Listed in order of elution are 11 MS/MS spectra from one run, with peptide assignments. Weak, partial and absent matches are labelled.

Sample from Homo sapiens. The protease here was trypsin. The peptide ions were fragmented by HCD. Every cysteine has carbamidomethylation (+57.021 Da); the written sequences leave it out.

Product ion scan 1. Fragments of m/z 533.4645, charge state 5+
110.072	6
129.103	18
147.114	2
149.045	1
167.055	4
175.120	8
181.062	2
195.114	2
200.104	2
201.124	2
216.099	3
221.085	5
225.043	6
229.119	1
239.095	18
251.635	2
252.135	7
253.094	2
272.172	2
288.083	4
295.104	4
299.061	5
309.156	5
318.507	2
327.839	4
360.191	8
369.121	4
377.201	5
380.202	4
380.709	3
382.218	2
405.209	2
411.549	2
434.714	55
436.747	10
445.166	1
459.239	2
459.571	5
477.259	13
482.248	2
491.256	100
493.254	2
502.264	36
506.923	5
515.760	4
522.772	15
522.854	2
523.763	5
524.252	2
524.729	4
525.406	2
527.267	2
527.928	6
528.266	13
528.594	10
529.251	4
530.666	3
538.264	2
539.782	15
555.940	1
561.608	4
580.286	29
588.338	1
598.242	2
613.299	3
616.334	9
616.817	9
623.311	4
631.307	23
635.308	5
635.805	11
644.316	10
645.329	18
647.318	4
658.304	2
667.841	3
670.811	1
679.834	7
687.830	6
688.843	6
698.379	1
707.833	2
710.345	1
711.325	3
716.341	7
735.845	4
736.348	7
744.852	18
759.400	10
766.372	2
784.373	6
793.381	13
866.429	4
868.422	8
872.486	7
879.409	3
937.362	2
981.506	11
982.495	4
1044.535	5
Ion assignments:
110.072	imm H
175.120	y(1)
195.114	int(PP)
201.124	int(DL-CO)
216.099	int(SQ)
229.119	int(DL)
251.635	y(4)++
252.135	int(PPG)
253.094	int(HD)
288.083	int(DGD)
309.156	int(PPGG)
327.839	b(8)+++
360.191	b(9)+++
377.201	b(6)++
380.202	y(6)++
382.218	b(3)
405.209	y(3)
411.549	b(11)+++
434.714	b(7)++
436.747	y(7)++
459.571	b(13)+++
482.248	b(8)-H2O++
491.256	b(8)++
502.264	y(4)
522.772	y(9)++
524.252	int(PPGGSQ)
529.251	y(15)+++
539.782	b(9)++
561.608	y(16)+++
580.286	y(10)++
588.338	a(5)
613.299	y(5)-H2O
616.334	b(5)
616.817	b(11)++
631.307	y(5)
635.308	y(11)-H2O++
635.805	y(11)-NH3++
644.316	y(11)++
645.329	b(12)++
679.834	b(13)-H2O++
687.830	y(12)++
688.843	b(13)++
707.833	y(13)-NH3++
716.341	y(13)++
735.845	y(14)-H2O++
736.348	y(14)-H2O++ iso1
744.852	y(14)++
759.400	y(6)
784.373	y(15)-H2O++
793.381	y(15)++
868.422	b(7)
872.486	y(7)
981.506	b(8)
1044.535	y(9)
Candidate: PRQPHHDLPPGGSQDGDLKEPTER (confidence 0.99)
Error: +0.5 ppm | Backbone bonds with an ion: 18 of 23

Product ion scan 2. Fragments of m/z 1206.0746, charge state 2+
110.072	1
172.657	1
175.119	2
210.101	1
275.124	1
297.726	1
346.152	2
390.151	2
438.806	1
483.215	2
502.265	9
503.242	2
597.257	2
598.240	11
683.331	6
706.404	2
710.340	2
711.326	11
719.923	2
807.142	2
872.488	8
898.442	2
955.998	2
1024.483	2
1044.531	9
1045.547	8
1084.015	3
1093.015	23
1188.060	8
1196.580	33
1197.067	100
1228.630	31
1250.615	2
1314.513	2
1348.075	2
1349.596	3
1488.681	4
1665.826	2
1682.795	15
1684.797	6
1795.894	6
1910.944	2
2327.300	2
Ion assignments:
110.072	imm H
175.119	y(1)
275.124	int(HH)
346.152	b(3)-NH3
390.151	int(HHD)
483.215	b(4)-NH3
502.265	y(4)
597.257	b(5)-H2O
598.240	b(5)-NH3
710.340	b(6)-H2O
711.326	b(6)-NH3
872.488	y(7)
898.442	y(17)++
1024.483	y(19)++
1044.531	y(9)
1084.015	y(20)-H2O++
1093.015	y(20)++
1196.580	precursor-H2O++
1197.067	precursor-NH3++
1349.596	b(13)-NH3
1488.681	y(14)
1682.795	y(16)
1795.894	y(17)
1910.944	y(18)
Candidate: QPHHDLPPGGSQDGDLKEPTER as its M+1 isotope (confidence 0.90)
Backbone bonds with an ion: 10 of 21

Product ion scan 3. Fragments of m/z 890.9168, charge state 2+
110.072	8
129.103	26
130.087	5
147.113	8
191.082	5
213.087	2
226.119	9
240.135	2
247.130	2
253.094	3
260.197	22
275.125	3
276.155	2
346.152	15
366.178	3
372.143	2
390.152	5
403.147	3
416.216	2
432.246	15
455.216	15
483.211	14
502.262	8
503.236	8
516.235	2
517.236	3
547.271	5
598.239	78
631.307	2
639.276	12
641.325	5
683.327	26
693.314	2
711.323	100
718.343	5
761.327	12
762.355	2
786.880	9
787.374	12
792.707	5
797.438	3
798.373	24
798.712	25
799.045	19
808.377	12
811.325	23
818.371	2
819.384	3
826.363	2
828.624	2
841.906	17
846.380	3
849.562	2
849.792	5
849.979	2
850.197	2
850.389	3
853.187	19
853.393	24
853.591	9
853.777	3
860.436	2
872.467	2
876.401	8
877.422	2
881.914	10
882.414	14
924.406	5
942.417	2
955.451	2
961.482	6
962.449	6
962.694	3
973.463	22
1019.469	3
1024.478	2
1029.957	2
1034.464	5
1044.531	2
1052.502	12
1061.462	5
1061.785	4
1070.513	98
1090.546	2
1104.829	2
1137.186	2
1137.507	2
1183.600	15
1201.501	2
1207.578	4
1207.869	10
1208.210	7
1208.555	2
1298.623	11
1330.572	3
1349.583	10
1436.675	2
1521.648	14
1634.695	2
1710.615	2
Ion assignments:
110.072	imm H
129.103	y(1)-H2O
130.087	y(1)-NH3
147.113	y(1)
191.082	b(2)-H2O
247.130	int(HH-CO)
253.094	int(HD)
260.197	y(2)
275.125	int(HH)
346.152	b(3)
366.178	int(HDL)
390.152	int(HHD)
432.246	y(4)
455.216	a(4)
483.211	b(4)
503.236	int(HHDL)
547.271	y(5)
598.239	b(5)
683.327	a(6)
693.314	b(6)-H2O
711.323	b(6)
718.343	y(14)++
761.327	b(15)++
762.355	y(7)
786.880	y(15)++
808.377	b(7)
819.384	y(8)
876.401	y(9)
881.914	precursor-H2O++
882.414	precursor-NH3++
955.451	y(10)-H2O
962.449	b(9)
973.463	y(10)
1019.469	b(10)
1052.502	y(11)-H2O
1070.513	y(11)
1183.600	y(12)
1298.623	y(13)
1349.583	b(13)
1521.648	b(15)
Candidate: (pyro)-QPHHDLPPGGSQDGDLK (confidence 0.99)
Error: +0.8 ppm | Backbone bonds with an ion: 13 of 16

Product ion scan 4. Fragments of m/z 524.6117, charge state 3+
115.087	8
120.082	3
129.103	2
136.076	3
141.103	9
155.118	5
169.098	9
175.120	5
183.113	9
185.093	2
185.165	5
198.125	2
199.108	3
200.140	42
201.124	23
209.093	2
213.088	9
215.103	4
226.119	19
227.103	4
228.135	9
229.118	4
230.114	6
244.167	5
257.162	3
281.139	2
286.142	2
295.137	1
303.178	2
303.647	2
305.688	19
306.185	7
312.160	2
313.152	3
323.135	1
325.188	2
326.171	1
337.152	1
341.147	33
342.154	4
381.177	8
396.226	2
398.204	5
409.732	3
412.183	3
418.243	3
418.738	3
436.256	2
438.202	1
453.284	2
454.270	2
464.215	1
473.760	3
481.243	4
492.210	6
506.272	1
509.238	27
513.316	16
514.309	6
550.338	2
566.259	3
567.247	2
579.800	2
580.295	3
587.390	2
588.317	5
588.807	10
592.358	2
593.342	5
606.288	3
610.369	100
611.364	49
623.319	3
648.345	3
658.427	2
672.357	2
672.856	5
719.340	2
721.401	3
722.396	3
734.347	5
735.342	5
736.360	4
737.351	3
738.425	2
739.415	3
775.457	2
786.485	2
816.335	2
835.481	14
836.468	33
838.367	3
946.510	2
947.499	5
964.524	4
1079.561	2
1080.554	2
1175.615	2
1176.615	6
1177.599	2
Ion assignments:
141.103	int(PA-CO)
169.098	int(PA)
175.120	y(1)
185.093	int(PD-CO)
198.125	int(QP-CO)
199.108	int(PQ(deam)-CO)
200.140	a(2)
213.088	int(PD)
226.119	int(QP)
227.103	int(PQ(deam))
228.135	b(2)
257.162	y(4)++
303.178	y(2)
305.688	y(5)++
325.188	b(3)
341.147	int(PDQ)
381.177	int(PAPD)
396.226	b(4)
412.183	int(APDQ)
418.738	y(7)++
436.256	int(PPLQ)
438.202	int(PDQP)
509.238	int(PAPDQ)
513.316	y(4)
579.800	y(10)-H2O++
580.295	y(10)-NH3++
588.807	y(10)++
593.342	y(5)-NH3
606.288	int(PAPDQP)
610.369	y(5)
672.856	y(12)++
719.340	b(7)-NH3
736.360	b(7)
739.415	y(6)
836.468	y(7)
947.499	y(8)-NH3
964.524	y(8)
1079.561	y(9)
1176.615	y(10)
Candidate: NLPAPDQPQ(deam)PPLQR (confidence 0.55); else NLPAPDQ(deam)PQPPLQR (confidence 0.40)
The fragments leave the site open.

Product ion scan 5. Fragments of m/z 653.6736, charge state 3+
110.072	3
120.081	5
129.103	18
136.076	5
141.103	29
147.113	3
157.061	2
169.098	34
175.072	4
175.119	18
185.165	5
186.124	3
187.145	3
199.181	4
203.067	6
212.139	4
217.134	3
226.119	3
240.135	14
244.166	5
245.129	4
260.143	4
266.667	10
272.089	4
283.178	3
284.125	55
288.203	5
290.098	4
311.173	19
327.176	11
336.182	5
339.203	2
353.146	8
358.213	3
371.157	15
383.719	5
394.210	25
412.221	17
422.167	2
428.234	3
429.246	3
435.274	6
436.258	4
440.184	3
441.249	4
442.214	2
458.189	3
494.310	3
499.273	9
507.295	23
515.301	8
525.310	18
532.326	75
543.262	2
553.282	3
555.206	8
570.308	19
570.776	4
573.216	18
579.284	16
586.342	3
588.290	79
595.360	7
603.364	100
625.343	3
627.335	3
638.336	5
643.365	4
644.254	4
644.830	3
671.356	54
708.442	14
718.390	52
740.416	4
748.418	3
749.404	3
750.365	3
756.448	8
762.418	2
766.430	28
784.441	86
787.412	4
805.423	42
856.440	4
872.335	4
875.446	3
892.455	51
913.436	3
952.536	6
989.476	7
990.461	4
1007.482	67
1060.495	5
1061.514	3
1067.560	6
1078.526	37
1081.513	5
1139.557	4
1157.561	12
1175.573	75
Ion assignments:
120.081	imm F
141.103	int(PA-CO)
157.061	int(SS-H2O)
169.098	int(PA)
175.072	int(SS)
175.119	y(1)
203.067	int(N(deam)S)
217.134	int(PF-CO)
240.135	int(PAA)
245.129	int(PF)
260.143	b(2)
266.667	y(4)++
272.089	int(N(deam)SS-H2O)
284.125	int(PAN(deam))
288.203	y(2)
290.098	int(N(deam)SS)
311.173	int(PAAA)
327.176	b(7)-H2O++
336.182	b(7)++
358.213	int(PFI)
371.157	int(PAN(deam)S)
383.719	b(8)-H2O++
394.210	y(7)-H2O++
412.221	int(PAAAT)
428.234	b(4)
435.274	y(3)
441.249	b(9)++
458.189	int(PAN(deam)SS)
499.273	b(5)
515.301	y(4)-NH3
532.326	y(4)
553.282	b(6)-NH3
570.308	b(6)
573.216	int(PAN(deam)SSD)
579.284	y(11)-H2O++
586.342	y(5)-NH3
588.290	y(11)++
603.364	y(5)
643.365	a(7)
644.830	y(12)++
671.356	b(7)
718.390	y(6)
756.448	a(8)
766.430	b(8)-H2O
784.441	b(8)
787.412	y(7)-H2O
805.423	y(7)
892.455	y(8)
952.536	b(10)
989.476	y(9)-H2O
990.461	y(9)-NH3
1007.482	y(9)
1067.560	b(11)
1078.526	y(10)
1157.561	y(11)-H2O
1175.573	y(11)
Candidate: KMPAAATIPAN(deam)SSDAPFIR (confidence 0.99)
Error: +3.0 ppm | Backbone bonds with an ion: 16 of 18

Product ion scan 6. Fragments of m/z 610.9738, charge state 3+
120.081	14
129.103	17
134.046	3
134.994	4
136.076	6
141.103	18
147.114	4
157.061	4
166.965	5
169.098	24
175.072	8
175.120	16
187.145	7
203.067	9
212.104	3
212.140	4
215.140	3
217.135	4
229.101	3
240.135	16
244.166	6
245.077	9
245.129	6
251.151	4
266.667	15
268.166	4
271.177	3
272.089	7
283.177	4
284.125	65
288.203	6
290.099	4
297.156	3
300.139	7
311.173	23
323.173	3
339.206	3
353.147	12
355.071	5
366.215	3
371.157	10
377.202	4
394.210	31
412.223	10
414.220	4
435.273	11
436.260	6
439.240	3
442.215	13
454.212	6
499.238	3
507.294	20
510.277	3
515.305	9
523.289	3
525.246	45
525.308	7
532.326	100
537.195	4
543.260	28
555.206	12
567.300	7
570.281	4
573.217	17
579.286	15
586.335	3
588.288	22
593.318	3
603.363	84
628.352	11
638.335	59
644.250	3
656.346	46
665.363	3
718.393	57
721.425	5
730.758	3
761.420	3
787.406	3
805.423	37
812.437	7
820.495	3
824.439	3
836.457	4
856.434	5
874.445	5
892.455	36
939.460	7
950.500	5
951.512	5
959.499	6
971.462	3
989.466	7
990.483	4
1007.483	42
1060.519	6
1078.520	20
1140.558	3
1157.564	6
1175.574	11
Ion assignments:
120.081	imm F
141.103	int(PA-CO)
157.061	int(SS-H2O)
169.098	int(PA)
175.072	int(SS)
175.120	y(1)
187.145	int(TI-CO)
203.067	int(N(deam)S)
215.140	int(TI)
217.135	int(PF-CO)
229.101	b(2)
240.135	int(PAA)
245.129	int(PF)
266.667	y(4)++
271.177	y(2)-NH3
272.089	int(N(deam)SS-H2O)
284.125	int(PAN(deam))
288.203	y(2)
290.099	int(N(deam)SS)
300.139	b(3)
311.173	int(PAAA)
371.157	int(PAN(deam)S)
394.210	y(7)-H2O++
412.223	int(PAAAT)
414.220	a(5)
435.273	y(3)
442.215	b(5)
515.305	y(4)-NH3
525.246	b(6)-H2O
525.308	int(PAAATI)
532.326	y(4)
543.260	b(6)
573.217	int(PAN(deam)SSD)
579.286	y(11)-H2O++
586.335	y(5)-NH3
588.288	y(11)++
603.363	y(5)
628.352	a(7)
638.335	b(7)-H2O
656.346	b(7)
718.393	y(6)
787.406	y(7)-H2O
805.423	y(7)
824.439	b(9)
874.445	y(8)-H2O
892.455	y(8)
939.460	b(10)
989.466	y(9)-H2O
1007.483	y(9)
1060.519	y(10)-H2O
1078.520	y(10)
1157.564	y(11)-H2O
1175.574	y(11)
Candidate: MPAAATIPAN(deam)SSDAPFIR (confidence 0.99)
Error: +0.8 ppm | Backbone bonds with an ion: 15 of 17

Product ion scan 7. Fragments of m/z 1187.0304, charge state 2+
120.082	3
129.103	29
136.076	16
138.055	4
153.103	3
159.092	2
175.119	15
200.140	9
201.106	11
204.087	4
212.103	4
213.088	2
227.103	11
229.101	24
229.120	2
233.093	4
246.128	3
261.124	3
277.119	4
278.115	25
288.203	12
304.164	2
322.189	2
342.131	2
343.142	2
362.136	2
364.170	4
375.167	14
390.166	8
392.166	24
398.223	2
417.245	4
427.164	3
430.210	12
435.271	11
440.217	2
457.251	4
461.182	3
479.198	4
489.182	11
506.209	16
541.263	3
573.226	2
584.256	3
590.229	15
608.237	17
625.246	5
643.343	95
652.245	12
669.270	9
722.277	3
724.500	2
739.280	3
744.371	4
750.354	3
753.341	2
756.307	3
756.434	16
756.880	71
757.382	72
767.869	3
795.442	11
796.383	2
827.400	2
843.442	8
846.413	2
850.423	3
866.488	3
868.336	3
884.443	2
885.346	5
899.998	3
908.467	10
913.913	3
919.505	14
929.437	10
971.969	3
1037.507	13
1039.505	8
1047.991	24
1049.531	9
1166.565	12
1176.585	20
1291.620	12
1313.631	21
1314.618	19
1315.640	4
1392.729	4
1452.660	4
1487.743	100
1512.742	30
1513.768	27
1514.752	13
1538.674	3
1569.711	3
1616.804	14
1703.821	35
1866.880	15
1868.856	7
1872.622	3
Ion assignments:
136.076	imm Y
175.119	y(1)
201.106	int(PM-CO)
212.103	int(NP)
227.103	int(EP)
229.101	int(PM)
278.115	b(2)
288.203	y(2)
343.142	int(NPM)
375.167	b(3)
392.166	int(PMY)
417.245	y(3)
440.217	int(PVDQ)
479.198	int(PMYS)
489.182	b(4)-NH3
506.209	b(4)
608.237	int(PMYSE)
643.343	y(5)
652.245	b(5)-NH3
669.270	b(5)
739.280	b(6)-NH3
744.371	y(12)++
756.307	b(6)
756.434	y(6)
885.346	b(7)
1047.991	y(17)++
1176.585	y(9)
1291.620	y(10)
1487.743	y(12)
1616.804	y(13)
1703.821	y(14)
1866.880	y(15)
Candidate: YNPMYSEPVDQEYLPEELR as its M+1 isotope (confidence 0.90)
Backbone bonds with an ion: 13 of 18

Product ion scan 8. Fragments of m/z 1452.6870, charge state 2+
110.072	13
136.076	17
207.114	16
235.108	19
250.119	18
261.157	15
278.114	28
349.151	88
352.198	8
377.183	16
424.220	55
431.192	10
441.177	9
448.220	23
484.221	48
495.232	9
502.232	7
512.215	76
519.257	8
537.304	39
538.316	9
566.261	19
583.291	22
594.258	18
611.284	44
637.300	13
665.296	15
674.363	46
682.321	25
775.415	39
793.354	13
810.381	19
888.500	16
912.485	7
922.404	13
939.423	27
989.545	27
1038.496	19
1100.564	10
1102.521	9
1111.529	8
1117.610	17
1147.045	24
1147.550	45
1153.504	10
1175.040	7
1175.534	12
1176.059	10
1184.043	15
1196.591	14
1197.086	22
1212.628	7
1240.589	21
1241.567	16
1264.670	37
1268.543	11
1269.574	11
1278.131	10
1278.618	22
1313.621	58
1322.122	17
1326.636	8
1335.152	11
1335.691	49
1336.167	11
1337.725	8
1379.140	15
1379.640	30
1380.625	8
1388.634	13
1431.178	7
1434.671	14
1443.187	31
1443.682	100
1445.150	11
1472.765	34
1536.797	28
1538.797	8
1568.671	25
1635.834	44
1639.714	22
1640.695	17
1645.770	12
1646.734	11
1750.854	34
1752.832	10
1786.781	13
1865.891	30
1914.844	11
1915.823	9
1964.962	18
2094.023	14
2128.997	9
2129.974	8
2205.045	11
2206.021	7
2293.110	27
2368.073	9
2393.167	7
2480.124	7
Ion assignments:
110.072	imm H
136.076	imm Y
207.114	a(2)
235.108	b(2)
250.119	int(YN-CO)
261.157	y(2)
278.114	int(YN)
349.151	b(3)
352.198	int(LTH)
377.183	int(NYV)
424.220	y(3)
441.177	int(YNY)
448.220	int(NYVA)
484.221	a(4)
512.215	b(4)
537.304	y(4)
583.291	a(5)
594.258	b(5)-NH3
611.284	b(5)
665.296	b(6)-NH3
674.363	y(5)
682.321	b(6)
775.415	y(6)
793.354	b(7)-NH3
810.381	b(7)
888.500	y(7)
922.404	b(8)-NH3
939.423	b(8)
989.545	y(8)
1038.496	b(9)
1100.564	y(9)-NH3
1102.521	y(18)-H2O++
1111.529	y(18)++
1117.610	y(9)
1147.045	y(19)++
1147.550	y(19)++ iso1
1153.504	b(10)
1175.040	b(20)-H2O++
1175.534	b(20)-NH3++
1184.043	b(20)++
1196.591	y(20)++
1197.086	y(20)++ iso1
1240.589	b(21)++
1264.670	y(10)
1268.543	b(11)
1278.131	y(21)++
1313.621	b(22)-NH3++
1322.122	b(22)++
1326.636	y(22)-NH3++
1335.152	y(22)++
1335.691	y(11)
1379.140	b(23)++
1379.640	b(23)++ iso1
1443.187	precursor-H2O++
1443.682	precursor-NH3++
1472.765	y(12)
1568.671	b(13)
1635.834	y(13)
1639.714	b(14)
1750.854	y(14)
1786.781	b(15)
1865.891	y(15)
1914.844	b(16)
1964.962	y(16)
2094.023	y(17)
2128.997	b(18)
2205.045	y(18)-NH3
2293.110	y(19)
2480.124	b(21)
Candidate: AYNYVAQEVDDYHAFQTLTHIYNK as its M+1 isotope (confidence 0.90)
Backbone bonds with an ion: 22 of 23

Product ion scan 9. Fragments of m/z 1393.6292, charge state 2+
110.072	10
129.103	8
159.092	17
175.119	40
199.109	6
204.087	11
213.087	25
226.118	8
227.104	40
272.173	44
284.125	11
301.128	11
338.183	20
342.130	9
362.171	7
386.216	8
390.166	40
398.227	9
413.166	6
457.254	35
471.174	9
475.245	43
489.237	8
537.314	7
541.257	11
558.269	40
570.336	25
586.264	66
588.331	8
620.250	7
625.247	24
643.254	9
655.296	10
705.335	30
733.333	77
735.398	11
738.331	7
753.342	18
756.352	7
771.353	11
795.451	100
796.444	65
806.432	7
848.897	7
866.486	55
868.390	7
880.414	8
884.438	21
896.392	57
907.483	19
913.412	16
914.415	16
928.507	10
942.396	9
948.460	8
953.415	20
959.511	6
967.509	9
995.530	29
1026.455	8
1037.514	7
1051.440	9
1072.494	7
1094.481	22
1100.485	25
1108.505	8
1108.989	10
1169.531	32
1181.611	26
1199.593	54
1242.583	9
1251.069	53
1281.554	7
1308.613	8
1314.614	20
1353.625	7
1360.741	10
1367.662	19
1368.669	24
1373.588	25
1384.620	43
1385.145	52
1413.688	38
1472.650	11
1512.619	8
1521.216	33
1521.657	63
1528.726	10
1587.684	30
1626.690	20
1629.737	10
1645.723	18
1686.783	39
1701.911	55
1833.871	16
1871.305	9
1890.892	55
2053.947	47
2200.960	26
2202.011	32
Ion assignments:
110.072	imm H
175.119	y(1)
338.183	y(2)
475.245	y(3)
558.269	a(5)
586.264	b(5)
588.331	y(4)
705.335	a(6)
733.333	b(6)
735.398	y(5)
756.352	y(12)-NH3++
806.432	y(6)
896.392	b(7)
907.483	y(7)
953.415	b(8)
1026.455	b(18)++
1072.494	a(9)
1100.485	b(9)
1169.531	y(19)++
1199.593	y(9)
1251.069	y(20)++
1314.614	y(10)
1373.588	b(12)
1384.620	precursor-H2O++
1413.688	y(11)
1472.650	b(13)
1528.726	y(12)
1587.684	b(14)
1629.737	y(13)
1686.783	y(14)
1833.871	y(15)
1890.892	y(16)
2053.947	y(17)
Candidate: LGDYHFYGFGTDVDYETAFIHYR (confidence 0.99)
Error: -0.4 ppm | Backbone bonds with an ion: 19 of 22

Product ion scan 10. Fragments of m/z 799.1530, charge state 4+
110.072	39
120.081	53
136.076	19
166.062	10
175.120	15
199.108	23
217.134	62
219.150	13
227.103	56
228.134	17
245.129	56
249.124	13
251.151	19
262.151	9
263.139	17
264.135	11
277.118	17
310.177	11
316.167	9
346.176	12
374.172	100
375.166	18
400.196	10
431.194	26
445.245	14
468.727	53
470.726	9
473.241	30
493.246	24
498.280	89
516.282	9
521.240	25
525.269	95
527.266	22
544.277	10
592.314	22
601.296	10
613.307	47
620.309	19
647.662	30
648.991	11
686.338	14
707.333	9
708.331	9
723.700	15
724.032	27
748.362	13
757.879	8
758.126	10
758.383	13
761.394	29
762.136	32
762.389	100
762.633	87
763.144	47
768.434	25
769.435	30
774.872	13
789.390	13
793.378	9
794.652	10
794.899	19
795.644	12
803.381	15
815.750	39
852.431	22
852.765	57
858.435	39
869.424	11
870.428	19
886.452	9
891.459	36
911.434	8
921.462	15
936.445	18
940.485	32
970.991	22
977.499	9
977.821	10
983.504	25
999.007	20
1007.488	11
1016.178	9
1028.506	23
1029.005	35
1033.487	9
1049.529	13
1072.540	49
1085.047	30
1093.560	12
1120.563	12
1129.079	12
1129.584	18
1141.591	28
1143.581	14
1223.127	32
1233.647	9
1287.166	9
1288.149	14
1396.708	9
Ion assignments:
110.072	imm H
120.081	imm F
136.076	imm Y
175.120	y(1)
199.108	int(PE-CO)
217.134	a(2)
227.103	int(PE)
228.134	int(VQ)
245.129	b(2)
249.124	int(EF-CO)
251.151	int(IH)
262.151	y(2)
277.118	int(EF)
346.176	a(3)
374.172	b(3)
400.196	y(6)++
468.727	y(7)++
473.241	int(PEFV)
493.246	a(4)
498.280	y(4)
521.240	b(4)
525.269	y(8)++
592.314	a(5)
601.296	int(PEFVQ)
613.307	y(5)
620.309	b(5)
647.662	y(16)+++
723.700	y(18)+++
724.032	y(18)+++ iso1
748.362	b(6)
761.394	y(19)+++
762.136	y(25)++++
762.389	y(25)++++ iso1
762.633	y(25)++++ iso2
774.872	y(13)++
794.652	precursor-NH3++++
794.899	precursor-NH3++++ iso1
815.750	y(20)+++
858.435	y(21)+++
891.459	y(22)+++
911.434	b(7)
921.462	y(15)++
936.445	y(7)
940.485	y(23)+++
970.991	y(16)++
977.821	b(24)+++
983.504	y(24)+++
1007.488	b(8)-NH3
1028.506	y(17)++
1029.005	y(17)++ iso1
1049.529	y(8)
1072.540	b(18)++
1085.047	y(18)++
1129.079	b(19)++
1129.584	b(19)++ iso1
1141.591	y(19)++
1223.127	y(20)++
Candidate: FPEFVQYLLDVHRPVGMDIHWDHVSR as its M+1 isotope (confidence 0.90)
Backbone bonds with an ion: 19 of 25

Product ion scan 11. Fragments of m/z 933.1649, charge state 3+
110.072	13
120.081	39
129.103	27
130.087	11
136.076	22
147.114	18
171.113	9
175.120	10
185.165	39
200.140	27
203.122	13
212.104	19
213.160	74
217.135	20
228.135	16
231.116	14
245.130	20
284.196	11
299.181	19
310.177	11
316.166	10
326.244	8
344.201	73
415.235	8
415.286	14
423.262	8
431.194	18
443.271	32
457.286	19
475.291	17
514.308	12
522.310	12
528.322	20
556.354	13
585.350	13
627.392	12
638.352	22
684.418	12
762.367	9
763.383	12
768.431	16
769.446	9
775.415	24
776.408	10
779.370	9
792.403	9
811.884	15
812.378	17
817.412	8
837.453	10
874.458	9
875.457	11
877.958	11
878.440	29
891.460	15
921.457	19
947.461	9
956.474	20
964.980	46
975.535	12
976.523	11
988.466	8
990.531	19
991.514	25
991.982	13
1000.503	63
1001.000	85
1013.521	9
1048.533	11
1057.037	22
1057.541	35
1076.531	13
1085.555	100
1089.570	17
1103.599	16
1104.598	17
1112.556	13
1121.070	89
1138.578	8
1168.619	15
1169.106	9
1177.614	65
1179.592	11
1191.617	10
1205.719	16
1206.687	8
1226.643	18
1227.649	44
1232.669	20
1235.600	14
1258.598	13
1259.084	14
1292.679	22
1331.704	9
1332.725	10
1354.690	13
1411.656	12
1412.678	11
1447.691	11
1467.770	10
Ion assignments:
110.072	imm H
129.103	y(1)-H2O
130.087	y(1)-NH3
136.076	imm Y
147.114	y(1)
171.113	int(GL)
185.165	a(2)
203.122	int(MV-CO)
213.160	b(2)
231.116	int(MV)
284.196	int(VLA)
344.201	b(3)
443.271	b(4)
457.286	y(5)-H2O
475.291	y(5)
556.354	b(5)
627.392	b(6)
638.352	y(6)
684.418	b(7)
775.415	y(7)
877.958	y(16)++
921.457	y(17)++
956.474	y(18)-NH3++
964.980	y(18)++
975.535	y(9)
991.982	y(19)-NH3++
1000.503	y(19)++
1001.000	y(19)++ iso1
1048.533	y(20)-NH3++
1057.037	y(20)++
1057.541	y(20)++ iso1
1085.555	y(21)++
1089.570	y(10)
1112.556	y(22)-NH3++
1121.070	y(22)++
1168.619	y(23)-H2O++
1169.106	y(23)-NH3++
1177.614	y(23)++
1226.643	y(11)
1227.649	y(11) iso1
1292.679	y(25)++
1354.690	y(12)
1467.770	y(13)
Candidate: VLMVLAGLASSTADIQHNTVHYGSALK as its M+1 isotope (confidence 0.90)
Backbone bonds with an ion: 19 of 26